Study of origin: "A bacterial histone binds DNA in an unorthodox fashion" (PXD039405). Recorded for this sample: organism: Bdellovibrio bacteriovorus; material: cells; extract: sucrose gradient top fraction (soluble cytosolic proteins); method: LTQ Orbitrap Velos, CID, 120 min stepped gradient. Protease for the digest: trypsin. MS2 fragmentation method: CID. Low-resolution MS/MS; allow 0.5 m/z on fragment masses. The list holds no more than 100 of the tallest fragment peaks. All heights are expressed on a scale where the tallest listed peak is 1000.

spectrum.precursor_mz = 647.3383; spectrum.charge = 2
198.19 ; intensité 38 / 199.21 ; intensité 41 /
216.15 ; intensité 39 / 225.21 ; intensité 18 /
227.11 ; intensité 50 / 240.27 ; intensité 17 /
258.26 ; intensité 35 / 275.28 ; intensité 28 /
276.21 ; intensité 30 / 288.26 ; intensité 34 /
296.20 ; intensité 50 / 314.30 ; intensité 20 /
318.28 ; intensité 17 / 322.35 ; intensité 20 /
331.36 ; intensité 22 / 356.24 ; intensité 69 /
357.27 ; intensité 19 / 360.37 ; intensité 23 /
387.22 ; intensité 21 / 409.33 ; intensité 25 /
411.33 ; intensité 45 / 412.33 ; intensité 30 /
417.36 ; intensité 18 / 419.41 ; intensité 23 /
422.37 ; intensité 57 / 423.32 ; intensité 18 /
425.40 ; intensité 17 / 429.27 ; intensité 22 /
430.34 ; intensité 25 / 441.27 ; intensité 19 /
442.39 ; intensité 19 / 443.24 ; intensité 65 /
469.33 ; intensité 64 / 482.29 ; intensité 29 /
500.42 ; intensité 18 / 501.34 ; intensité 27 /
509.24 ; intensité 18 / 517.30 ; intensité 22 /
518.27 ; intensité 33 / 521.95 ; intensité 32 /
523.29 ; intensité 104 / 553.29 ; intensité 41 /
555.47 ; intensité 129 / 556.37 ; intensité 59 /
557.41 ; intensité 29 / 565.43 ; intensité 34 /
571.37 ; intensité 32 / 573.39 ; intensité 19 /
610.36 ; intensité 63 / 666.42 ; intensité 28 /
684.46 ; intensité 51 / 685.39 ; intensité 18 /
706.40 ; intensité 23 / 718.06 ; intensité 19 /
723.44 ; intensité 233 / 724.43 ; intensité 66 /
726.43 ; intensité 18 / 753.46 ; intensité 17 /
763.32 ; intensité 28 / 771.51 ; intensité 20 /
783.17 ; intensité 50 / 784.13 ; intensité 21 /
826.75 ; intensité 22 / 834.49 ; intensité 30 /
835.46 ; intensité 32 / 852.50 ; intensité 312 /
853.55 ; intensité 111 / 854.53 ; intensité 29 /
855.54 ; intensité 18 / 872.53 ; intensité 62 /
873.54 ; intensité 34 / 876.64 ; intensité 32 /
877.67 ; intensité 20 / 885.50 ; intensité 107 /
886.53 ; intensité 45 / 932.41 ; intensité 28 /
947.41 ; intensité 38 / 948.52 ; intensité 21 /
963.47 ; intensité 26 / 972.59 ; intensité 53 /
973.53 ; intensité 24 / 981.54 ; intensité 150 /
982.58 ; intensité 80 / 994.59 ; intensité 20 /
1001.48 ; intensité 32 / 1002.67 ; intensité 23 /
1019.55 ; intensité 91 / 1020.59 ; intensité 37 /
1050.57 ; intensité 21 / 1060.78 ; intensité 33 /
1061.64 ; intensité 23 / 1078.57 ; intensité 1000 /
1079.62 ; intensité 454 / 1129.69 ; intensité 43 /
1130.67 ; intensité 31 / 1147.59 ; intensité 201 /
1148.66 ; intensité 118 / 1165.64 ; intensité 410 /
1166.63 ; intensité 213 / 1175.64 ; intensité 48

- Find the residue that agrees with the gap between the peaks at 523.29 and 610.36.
  The gap is 87.07, which matches serine (S), residue mass 87.03.

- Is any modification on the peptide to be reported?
  Negative.

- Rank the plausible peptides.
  {"KSPEELSTFQK": "secure"}

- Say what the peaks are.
  b(2)-H2O at 198.19, b(2)-NH3 at 199.21, b(2) at 216.15, y(2)-NH3 at 258.26, y(2) at 275.28, b(3)-NH3 at 296.20, y(3) at 422.37, y(3) M+1 at 423.32, y(4) at 523.29, b(5)-H2O at 553.29, b(5) at 571.37, y(5) at 610.36, b(6)-H2O at 666.42, b(6) at 684.46, b(6) M+1 at 685.39, y(6)-NH3 at 706.40, y(6) at 723.44, y(6) M+1 at 724.43, b(7)-H2O at 753.46, b(7) at 771.51, y(7)-H2O at 834.49, y(7)-NH3 at 835.46, y(7) at 852.50, y(7) M+1 at 853.55, b(8) at 872.53, b(8) M+1 at 873.54, y(8)-H2O at 963.47, y(8) at 981.54, y(8) M+1 at 982.58, b(9)-H2O at 1001.48, b(9) at 1019.55, b(9) M+1 at 1020.59, y(9) at 1078.57, y(9) M+1 at 1079.62, b(10)-H2O at 1129.69, b(10) at 1147.59, b(10) M+1 at 1148.66, y(10) at 1165.64, y(10) M+1 at 1166.63